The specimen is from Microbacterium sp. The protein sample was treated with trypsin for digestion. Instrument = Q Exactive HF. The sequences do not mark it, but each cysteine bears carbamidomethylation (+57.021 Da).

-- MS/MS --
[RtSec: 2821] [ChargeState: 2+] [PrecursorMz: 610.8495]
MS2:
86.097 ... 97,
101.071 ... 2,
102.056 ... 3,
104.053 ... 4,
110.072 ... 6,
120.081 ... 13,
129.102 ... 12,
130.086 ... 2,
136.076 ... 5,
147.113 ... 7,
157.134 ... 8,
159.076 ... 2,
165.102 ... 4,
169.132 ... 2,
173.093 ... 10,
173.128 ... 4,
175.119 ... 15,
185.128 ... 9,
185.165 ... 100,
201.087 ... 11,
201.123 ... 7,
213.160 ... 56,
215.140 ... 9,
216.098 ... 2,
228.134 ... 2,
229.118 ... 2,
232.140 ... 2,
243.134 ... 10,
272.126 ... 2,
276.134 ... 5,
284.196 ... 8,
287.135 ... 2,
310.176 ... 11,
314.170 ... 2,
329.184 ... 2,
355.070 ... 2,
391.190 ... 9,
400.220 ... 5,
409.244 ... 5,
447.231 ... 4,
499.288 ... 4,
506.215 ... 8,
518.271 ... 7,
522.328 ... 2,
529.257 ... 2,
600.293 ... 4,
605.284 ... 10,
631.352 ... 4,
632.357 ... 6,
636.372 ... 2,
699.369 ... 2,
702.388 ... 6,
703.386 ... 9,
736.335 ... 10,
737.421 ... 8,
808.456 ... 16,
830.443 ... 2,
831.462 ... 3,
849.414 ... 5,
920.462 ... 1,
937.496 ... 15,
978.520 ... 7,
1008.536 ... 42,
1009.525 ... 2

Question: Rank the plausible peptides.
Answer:
  VLAEATNLVYK [very strong]

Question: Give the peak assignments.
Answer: {"86.097": "L/I immonium", "102.056": "E immonium", "129.102": "y1-H2O", "130.086": "y1-NH3", "136.076": "Y immonium", "147.113": "y1", "157.134": "int LA-CO", "173.093": "int AT", "185.128": "int LA", "185.165": "a2", "201.087": "int AE", "213.160": "b2", "216.098": "int TN", "228.134": "int NL", "272.126": "int AEA", "284.196": "b3", "287.135": "int ATN", "310.176": "y2", "314.170": "int LAE", "329.184": "int TNL", "400.220": "int ATNL", "409.244": "y3", "522.328": "y4", "636.372": "y5", "699.369": "b7", "737.421": "y6", "808.456": "y7", "937.496": "y8", "1008.536": "y9"}
Probably co-isolated: IEFQAIASANR (2+), giving y1 175.119, b2 243.134, y4 447.231, y5 518.271, y6 631.352, y7 702.388, y8 830.443